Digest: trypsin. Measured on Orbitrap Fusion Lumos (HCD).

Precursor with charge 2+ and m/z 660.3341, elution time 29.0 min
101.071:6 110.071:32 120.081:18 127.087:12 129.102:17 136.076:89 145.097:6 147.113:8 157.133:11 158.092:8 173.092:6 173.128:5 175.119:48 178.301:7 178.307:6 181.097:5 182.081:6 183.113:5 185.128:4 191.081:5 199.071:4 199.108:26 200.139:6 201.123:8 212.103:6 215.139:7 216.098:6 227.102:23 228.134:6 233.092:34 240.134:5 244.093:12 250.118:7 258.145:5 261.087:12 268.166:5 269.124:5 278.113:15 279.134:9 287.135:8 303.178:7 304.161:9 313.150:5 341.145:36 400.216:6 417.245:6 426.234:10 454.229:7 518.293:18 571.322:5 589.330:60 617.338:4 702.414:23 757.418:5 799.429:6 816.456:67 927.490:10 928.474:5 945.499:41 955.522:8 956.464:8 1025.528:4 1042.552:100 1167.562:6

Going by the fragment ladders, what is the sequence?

From precursor m/z 660.3341 and charge 2+, the neutral mass comes to 1318.654 Da.

y ladder (C-terminus first), start = water + proton (19.018):
y1 175.119: +156.101 = R
y2 304.161: +129.042 = E
y3 417.245: +113.084 = L/I
y4 518.293: +101.048 = T
y5 589.330: +71.037 = A
y6 702.414: +113.084 = L/I
y7 816.456: +114.042 = N
y8 945.499: +129.043 = E
y9 1042.552: +97.053 = P
How far from the last y ion to MH+? 277.11 = a gap that may be N + Y (this step gives no order)

From these steps alone: [277.11 Da]PENLATLER. Each L may be isoleucine.

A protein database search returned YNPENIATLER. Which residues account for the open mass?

277.11 = YN (calculated 277.106)
Its calculated mass is 1318.652 Da, and the precursor gives 1318.654.

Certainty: 0.99
Peaks accounted for: 175.119 [y(1)]; 304.161 [y(2)]; 417.245 [y(3)]; 518.293 [y(4)]; 589.330 [y(5)]; 702.414 [y(6)]; 816.456 [y(7)]; 945.499 [y(8)]; 1042.552 [y(9)]; 278.113 [b(2)]; 158.092 [y(1)-NH3]; 287.135 [y(2)-NH3]; 400.216 [y(3)-NH3]; 571.322 [y(5)-H2O]; 799.429 [y(7)-NH3]; 927.490 [y(8)-H2O]; 928.474 [y(8)-NH3]; 1025.528 [y(9)-NH3]; 261.087 [b(2)-NH3]; 250.118 [a(2)]; 145.097 [internal AT-CO]; 157.133 [internal IA-CO]; 173.092 [internal AT]; 185.128 [internal IA]; 199.108 [internal PE-CO]; 200.139 [internal NI-CO]; 212.103 [internal NP]; 215.139 [internal TL]; 216.098 [internal EN-CO]; 227.102 [internal PE]; 228.134 [internal NI]; 244.093 [internal EN]; 341.145 [internal NPE]; 454.229 [internal PENI]; 136.076 [Y immonium]